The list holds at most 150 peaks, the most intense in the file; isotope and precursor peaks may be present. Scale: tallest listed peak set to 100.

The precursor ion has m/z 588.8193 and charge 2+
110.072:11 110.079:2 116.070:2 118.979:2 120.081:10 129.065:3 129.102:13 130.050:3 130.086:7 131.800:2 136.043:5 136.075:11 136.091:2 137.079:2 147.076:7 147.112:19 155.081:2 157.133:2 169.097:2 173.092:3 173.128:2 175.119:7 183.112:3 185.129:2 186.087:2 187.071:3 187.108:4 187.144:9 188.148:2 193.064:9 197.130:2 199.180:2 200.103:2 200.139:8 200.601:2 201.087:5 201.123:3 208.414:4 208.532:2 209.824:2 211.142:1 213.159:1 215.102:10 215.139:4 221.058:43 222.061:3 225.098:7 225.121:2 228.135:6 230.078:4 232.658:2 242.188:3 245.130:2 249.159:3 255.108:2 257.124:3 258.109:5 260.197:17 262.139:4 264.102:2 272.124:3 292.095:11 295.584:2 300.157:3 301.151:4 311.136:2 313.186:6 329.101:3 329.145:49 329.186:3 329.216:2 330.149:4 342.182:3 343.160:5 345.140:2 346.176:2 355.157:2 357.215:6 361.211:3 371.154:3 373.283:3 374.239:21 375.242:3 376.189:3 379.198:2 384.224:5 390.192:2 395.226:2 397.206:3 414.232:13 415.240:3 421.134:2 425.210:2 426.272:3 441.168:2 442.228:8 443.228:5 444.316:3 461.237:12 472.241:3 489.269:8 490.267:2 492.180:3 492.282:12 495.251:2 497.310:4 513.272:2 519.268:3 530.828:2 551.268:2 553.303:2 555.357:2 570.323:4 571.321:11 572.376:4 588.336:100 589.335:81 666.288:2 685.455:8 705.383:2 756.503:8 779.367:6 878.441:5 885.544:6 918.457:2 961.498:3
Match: M[+31.9898]GAEAIQALLK, 85%
Molecular formula: C50H89N13O17S; Mass error: +1.7 ppm; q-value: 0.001; Observed mass: 1175.624 Da; Residues the ladder does not order: M1-G2
Assigned peaks:
* 129.10 = y1-H2O
* 130.09 = y1-NH3
* 136.04 = a1
* 147.11 = y1
* 193.06 = a2
* 221.06 = b2
* 222.06 = b2 M+1
* 242.19 = y2-H2O
* 258.11 = internal-GAE
* 260.20 = y2
* 264.10 = a3
* 272.12 = internal-AEA
* 292.10 = b3
* 313.19 = internal-AIQ
* 329.15 = internal-GAEA
* 330.15 = internal-GAEA M+1
* 373.28 = y3
* 384.22 = internal-AIQA
* 421.13 = b4
* 426.27 = internal-IQAL
* 442.23 = internal-EAIQ
* 444.32 = y4
* 492.18 = b5
* 555.36 = y5-NH3
* 572.38 = y5
* 685.46 = y6
* 756.50 = y7
* 885.54 = y8

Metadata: enzyme=trypsin. Peptides were fragmented with HCD and the spectra were recorded on Q Exactive.